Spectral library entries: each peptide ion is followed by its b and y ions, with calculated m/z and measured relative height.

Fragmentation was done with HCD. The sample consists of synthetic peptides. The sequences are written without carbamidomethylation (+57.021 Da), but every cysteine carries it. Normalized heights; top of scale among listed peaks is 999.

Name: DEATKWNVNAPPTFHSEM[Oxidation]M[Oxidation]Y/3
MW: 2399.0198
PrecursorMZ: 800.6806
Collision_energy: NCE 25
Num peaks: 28
182.081 60 y1
245.077 160 b2
316.114 80 b3
329.117 70 y2
366.172 20 b6²⁺
417.162 30 b4
423.193 20 b7²⁺
472.727 60 b8²⁺
476.152 40 y3
529.749 150 b9²⁺
565.267 240 b10²⁺
613.794 30 b11²⁺
636.257 999 y10²⁺
671.776 80 y11²⁺
731.336 20 b6
829.286 20 y6
845.379 80 b7
944.447 110 b8
962.945 30 b17²⁺
976.354 30 y7
1036.463 60 b18²⁺
1042.964 20 y17²⁺
1058.490 40 b9
1077.402 20 y8
1078.482 50 y18²⁺
1129.527 260 b10
1174.454 160 y9
1271.507 210 y10

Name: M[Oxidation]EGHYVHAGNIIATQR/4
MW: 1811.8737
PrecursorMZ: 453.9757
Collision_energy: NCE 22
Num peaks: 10
175.119 10 y1
238.135 20 y4²⁺
294.677 10 y5²⁺
303.178 20 y2
404.225 120 y3
475.262 829 y4
556.733 480 b10²⁺
588.346 40 y5
613.275 999 b11²⁺
669.817 40 b12²⁺

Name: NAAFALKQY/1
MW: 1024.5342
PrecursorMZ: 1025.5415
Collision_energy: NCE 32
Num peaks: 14
186.087 490 b2
257.124 819 b3
310.140 250 y2
404.193 749 b4
438.235 639 y3
475.230 999 b5
551.319 220 y4
588.314 300 b6
622.356 130 y5
716.409 70 b7
769.424 90 y6
840.461 40 y7
844.468 470 b8
911.499 20 y8